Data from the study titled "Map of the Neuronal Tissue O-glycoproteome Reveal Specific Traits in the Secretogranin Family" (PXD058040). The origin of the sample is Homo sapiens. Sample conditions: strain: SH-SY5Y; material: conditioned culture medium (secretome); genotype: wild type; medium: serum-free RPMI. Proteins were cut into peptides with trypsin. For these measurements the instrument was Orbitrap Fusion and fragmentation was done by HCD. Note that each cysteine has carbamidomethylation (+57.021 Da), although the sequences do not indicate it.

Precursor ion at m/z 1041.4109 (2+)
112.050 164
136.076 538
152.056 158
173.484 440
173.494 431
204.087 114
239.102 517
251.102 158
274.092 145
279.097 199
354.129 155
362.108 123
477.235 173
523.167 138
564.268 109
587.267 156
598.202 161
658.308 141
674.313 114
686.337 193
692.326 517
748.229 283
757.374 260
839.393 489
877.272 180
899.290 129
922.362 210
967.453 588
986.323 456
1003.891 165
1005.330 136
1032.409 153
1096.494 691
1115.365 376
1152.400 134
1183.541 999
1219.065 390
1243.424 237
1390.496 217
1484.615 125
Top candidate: VVDYSQFQESDDADEDYG
Reliability: almost certain, 99%
Modifications: none
Error: +2.4 ppm
Share of listed intensity explained: 56%
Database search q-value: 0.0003
Measured neutral mass: 2080.807 Da
Order not fixed by the main ion series: V1-Y4, D11-A13, D14-E15, Y17-G18
Peak annotations:
  136.076 immonium Y
  239.102 y2
  251.102 int(YS)
  279.097 int(DY)
  354.129 y3
  477.235 b4
  523.167 int(DEDY)
  564.268 b5
  598.202 y5
  674.313 b6-H2O
  692.326 b6
  839.393 b7
  899.290 y8
  967.453 b8
  986.323 y9
  1032.409 precursor-H2O^2
  1096.494 b9
  1115.365 y10
  1243.424 y11
  1390.496 y12
  1484.615 b13